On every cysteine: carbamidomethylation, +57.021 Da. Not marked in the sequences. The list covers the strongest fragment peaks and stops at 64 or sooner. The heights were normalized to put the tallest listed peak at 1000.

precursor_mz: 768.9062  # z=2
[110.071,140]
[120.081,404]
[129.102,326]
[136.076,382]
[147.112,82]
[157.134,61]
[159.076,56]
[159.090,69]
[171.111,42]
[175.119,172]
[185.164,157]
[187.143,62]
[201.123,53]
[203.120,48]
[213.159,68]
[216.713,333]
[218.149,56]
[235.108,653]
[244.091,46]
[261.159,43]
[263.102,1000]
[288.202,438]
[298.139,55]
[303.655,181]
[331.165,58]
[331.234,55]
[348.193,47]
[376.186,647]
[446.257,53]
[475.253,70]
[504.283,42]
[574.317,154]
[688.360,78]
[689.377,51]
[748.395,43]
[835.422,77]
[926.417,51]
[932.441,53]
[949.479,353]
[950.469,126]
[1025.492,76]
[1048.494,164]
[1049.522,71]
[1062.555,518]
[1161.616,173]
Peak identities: y1 +K = 147.112, y2 +A = 218.149, y3 +L = 331.234, y4 +D = 446.257, y5 +Q = 574.317, y6 +N = 688.360, y7 +F = 835.422, y8 +N = 949.479, y9 +L = 1062.555, y10 +V = 1161.616, b2 +DF = 263.102, b3 +L = 376.186, b4 +V = 475.253, y1-H2O = 129.102, y2-NH3 = 201.123, y8-NH3 = 932.441, a2 = 235.108, a3 = 348.193, int LV-CO = 185.164, int LV = 213.159, int QD = 244.091, int FL = 261.159, imm. F = 120.081
Rank 1: DFLVLNFNQDLAK
Probability correct: 0.99
Modified residues: none | Elemental formula: C71H109N17O21 | Matched intensity: 66% | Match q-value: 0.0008 | Taxon: Streptococcus mutans | Observed mass: 1535.798 Da | Termini: one end was not made by the enzyme | Stretches of unproven order: D1-F2

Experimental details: The analysed material came from Streptococcus mutans serotype C. The sample: material: cytoplasmic membrane; medium: Terleckyj defined medium; genotype: wild type. Enzyme: trypsin. Instrument | Q Exactive HF.